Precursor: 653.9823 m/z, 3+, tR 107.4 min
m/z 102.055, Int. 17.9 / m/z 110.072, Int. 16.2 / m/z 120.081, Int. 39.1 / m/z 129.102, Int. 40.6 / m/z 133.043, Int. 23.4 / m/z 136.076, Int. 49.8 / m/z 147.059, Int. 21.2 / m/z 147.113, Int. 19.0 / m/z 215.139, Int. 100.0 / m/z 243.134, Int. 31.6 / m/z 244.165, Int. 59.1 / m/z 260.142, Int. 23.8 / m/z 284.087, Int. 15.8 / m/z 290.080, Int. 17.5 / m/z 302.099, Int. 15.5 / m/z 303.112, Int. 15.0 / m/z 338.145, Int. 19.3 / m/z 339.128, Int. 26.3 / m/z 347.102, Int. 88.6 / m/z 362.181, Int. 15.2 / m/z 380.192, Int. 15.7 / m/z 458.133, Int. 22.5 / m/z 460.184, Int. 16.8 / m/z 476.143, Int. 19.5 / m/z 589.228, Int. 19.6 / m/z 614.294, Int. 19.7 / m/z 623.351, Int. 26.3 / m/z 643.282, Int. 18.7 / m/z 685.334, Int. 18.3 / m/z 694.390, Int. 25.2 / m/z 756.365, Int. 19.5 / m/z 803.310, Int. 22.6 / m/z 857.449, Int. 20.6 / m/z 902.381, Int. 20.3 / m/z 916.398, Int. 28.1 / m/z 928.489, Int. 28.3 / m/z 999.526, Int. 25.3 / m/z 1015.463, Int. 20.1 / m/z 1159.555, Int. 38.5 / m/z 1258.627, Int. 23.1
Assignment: (+43.01)-IEGDMIVC(+57.02)AAYAHELPK - 99%
Formula: C85H134N22O27S2 | Monoisotopic mass: 1958.9230 Da | Mass error: +1.0 ppm | Matched intensity: 48% | Cleavages seen: 10 of 16 | Organism: Homo sapiens | Neutral mass: 1958.925 Da | Residues whose order the peaks leave open: I1-M5, H13-L15
Peak annotations: [(102.055, "immonium E"), (110.072, "immonium H"), (129.102, "a1+"), (133.043, "immonium C(cam)"), (136.076, "immonium Y"), (147.113, "y1+"), (244.165, "y2+"), (284.087, "internal EGD-H2O"), (302.099, "internal EGD"), (303.112, "internal C(+57.02)AA"), (338.145, "internal AHE"), (362.181, "internal HEL-H2O"), (380.192, "internal HEL"), (589.228, "b5+"), (623.351, "y5+"), (694.390, "y6+"), (857.449, "y7+"), (928.489, "y8+"), (999.526, "y9+"), (1159.555, "y10+"), (1258.627, "y11+")]

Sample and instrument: The material is from Homo sapiens. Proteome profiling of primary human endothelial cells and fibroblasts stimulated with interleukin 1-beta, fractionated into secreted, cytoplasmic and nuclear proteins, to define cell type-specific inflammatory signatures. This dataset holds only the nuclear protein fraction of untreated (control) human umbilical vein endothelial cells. Enzyme: trypsin. The experiment used HCD for fragmentation.